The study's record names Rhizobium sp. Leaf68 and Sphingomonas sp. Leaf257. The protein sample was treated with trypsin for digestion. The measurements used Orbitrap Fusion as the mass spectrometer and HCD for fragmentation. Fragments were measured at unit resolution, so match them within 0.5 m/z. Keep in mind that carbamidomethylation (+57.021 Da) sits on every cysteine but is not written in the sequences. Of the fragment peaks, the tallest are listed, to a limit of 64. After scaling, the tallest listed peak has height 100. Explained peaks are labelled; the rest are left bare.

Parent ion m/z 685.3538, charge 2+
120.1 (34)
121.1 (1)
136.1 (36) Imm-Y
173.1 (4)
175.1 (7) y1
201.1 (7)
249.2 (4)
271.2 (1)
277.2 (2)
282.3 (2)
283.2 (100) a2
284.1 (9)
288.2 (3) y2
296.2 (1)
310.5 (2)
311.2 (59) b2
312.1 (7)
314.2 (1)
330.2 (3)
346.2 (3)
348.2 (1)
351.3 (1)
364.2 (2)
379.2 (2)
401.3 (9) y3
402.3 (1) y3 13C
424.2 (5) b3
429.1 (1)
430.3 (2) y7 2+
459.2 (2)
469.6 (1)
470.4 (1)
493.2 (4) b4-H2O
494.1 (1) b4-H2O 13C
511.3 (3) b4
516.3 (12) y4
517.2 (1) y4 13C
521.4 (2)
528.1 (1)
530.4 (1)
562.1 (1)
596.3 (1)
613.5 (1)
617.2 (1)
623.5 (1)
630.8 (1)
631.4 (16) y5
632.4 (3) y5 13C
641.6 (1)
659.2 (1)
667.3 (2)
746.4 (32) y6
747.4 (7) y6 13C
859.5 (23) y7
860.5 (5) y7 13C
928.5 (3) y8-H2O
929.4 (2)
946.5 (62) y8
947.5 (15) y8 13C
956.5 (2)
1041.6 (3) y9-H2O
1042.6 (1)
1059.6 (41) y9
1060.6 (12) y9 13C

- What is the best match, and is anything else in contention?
  FYLSLDDDLLR (99%)

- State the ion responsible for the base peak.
  The signal at m/z 283.2 corresponds to a2, namely the first 2 residues (FY), charge 1+, minus CO.

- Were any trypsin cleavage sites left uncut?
  None.

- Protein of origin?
  Protein translocase subunit SecA (secA, A0A147J9K7, Sphingomonas sanguinis), residues 580 to 590 (other genes whose proteins hold it: 1).

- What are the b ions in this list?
  b2, b3 and b4.